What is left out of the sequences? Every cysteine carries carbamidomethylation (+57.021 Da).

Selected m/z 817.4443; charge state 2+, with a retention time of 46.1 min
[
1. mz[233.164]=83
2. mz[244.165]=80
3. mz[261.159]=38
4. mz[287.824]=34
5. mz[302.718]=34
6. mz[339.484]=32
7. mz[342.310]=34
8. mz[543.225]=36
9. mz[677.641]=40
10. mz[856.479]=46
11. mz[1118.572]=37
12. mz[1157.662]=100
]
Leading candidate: FLESPEFVQTIVPK, probability 60%; or something unlisted, probability 40%
Measured neutral mass: 1632.874 Da
Peak labels:
244.165  y2
1157.662  y10
261.159  b2
233.164  a2

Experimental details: The sample was obtained from Thermochaetoides thermophila. Experimental condition: material: purified mitochondrial complex I. The enzyme used for digestion was trypsin. MS instrument: Orbitrap Fusion Lumos | fragmentation: HCD.